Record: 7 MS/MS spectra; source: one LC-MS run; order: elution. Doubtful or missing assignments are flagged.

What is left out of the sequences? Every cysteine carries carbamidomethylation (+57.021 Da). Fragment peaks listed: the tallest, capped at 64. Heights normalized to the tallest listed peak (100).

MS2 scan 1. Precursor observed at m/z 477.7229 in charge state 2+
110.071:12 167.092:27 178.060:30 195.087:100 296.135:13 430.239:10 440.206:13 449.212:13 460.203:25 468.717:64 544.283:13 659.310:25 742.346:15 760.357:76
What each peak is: 195.087 -> b2; 760.357 -> y7; 468.717 -> parent-H2O^2; 167.092 -> a2; 659.310 -> y6; 742.346 -> y7-H2O; 544.283 -> y5; 449.212 -> y8^2; 296.135 -> b3; 440.206 -> y8-H2O^2; 110.071 -> Imm-H; 430.239 -> y4
Peptide candidates:
1) GHTDNTGPR	0.99

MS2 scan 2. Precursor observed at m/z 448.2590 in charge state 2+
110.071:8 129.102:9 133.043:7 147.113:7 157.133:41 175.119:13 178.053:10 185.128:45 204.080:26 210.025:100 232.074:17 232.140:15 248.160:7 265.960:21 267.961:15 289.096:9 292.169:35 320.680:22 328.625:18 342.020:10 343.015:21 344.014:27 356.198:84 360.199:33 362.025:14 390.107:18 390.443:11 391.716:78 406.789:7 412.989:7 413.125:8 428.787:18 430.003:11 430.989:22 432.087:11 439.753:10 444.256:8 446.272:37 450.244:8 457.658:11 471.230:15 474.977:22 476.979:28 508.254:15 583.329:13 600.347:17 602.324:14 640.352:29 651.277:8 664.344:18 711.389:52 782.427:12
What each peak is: 356.198 -> y7^2; 391.716 -> y8^2; 711.389 -> y7; 185.128 -> b2; 157.133 -> a2; 446.272 -> y4; 292.169 -> y5^2; 640.352 -> y6; 320.680 -> y6^2; 175.119 -> y1; 583.329 -> y5; 782.427 -> y8; 450.244 -> b5; 110.071 -> Imm-H
Peptide candidates:
1) LAAGHGLTR	0.99

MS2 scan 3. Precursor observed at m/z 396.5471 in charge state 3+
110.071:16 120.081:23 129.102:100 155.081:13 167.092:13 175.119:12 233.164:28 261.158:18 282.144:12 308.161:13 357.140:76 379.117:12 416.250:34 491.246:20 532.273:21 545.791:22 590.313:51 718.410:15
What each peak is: 129.102 -> y1-H2O; 357.140 -> b4; 590.313 -> y5; 416.250 -> y7^2; 545.791 -> y10^2; 491.246 -> y4; 261.158 -> y2; 718.410 -> y6; 155.081 -> b2
Peptide candidates:
1) PGSDIKVETNK	0.99

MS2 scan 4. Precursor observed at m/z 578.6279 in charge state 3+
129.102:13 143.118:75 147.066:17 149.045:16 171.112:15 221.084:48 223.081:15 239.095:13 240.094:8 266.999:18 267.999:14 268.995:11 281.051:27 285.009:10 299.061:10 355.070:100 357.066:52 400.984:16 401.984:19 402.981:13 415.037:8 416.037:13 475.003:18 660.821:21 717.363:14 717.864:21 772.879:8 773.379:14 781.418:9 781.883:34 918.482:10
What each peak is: 143.118 -> a2; 781.883 -> y12^2; 660.821 -> y10^2; 717.864 -> y11^2 M+1; 171.112 -> b2; 773.379 -> y12-H2O^2 M+1; 717.363 -> y11^2; 918.482 -> y7; 781.418 -> y6; 772.879 -> y12-H2O^2
Peptide candidates:
1) GIELCELHKDYISR via the M+1 peak	0.90

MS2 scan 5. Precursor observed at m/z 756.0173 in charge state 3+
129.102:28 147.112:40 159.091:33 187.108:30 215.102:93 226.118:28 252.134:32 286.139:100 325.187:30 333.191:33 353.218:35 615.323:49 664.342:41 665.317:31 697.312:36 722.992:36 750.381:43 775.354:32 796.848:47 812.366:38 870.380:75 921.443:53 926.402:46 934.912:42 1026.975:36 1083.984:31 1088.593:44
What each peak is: 286.139 -> b3; 215.102 -> b2; 870.380 -> y14^2; 615.323 -> y5; 796.848 -> y13^2; 147.112 -> y1; 722.992 -> y18^3; 333.191 -> y2; 159.091 -> Imm-W; 775.354 -> y6; 1083.984 -> y18^2; 187.108 -> a2; 129.102 -> y1-H2O
Peptide candidates:
1) VDALQFHEEHGEVCPANWK	0.99

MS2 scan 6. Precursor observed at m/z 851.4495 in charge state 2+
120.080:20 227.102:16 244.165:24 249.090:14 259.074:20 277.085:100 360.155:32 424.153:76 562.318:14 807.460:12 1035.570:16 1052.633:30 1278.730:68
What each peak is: 277.085 -> b2; 424.153 -> b3; 1278.730 -> y12; 360.155 -> b3-CH4SO; 1052.633 -> y10; 244.165 -> y2; 120.080 -> Imm-F; 259.074 -> b2-H2O; 227.102 -> int. PE; 249.090 -> a2
Peptide candidates:
1) M(+15.99)EFPEPVISLAVEPK	0.45
2) M(+15.99)EFPEPVISIAVEPK	0.20
Leucine and isoleucine cannot be told apart here.

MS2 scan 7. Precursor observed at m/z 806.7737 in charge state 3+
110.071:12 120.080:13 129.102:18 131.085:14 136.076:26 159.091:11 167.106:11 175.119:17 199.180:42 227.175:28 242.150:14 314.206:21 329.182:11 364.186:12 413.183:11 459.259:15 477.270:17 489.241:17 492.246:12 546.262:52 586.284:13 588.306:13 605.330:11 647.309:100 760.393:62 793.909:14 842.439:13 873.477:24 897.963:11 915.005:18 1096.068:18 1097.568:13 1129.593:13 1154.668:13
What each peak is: 647.309 -> y7; 760.393 -> y8; 546.262 -> y6; 199.180 -> a2; 227.175 -> b2; 136.076 -> Imm-Y; 873.477 -> y9; 314.206 -> b3; 1096.068 -> y21^2; 477.270 -> b4; 175.119 -> y1; 489.241 -> y5; 459.259 -> b4-H2O; 793.909 -> y16^2; 242.150 -> int. LQ; 1129.593 -> y12; 492.246 -> int. SYLQ; 364.186 -> int. LSY; 329.182 -> int. AKE
Peptide candidates:
1) ILSYLQIAKEEGAQLLTGGGAER via the M+1 peak	0.99

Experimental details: Experimental condition: material: biological traces on historical clothing; extract: SDS-PAGE single band, trypsin digest. Proteolytic enzyme: trypsin. Data acquired on Orbitrap Astral.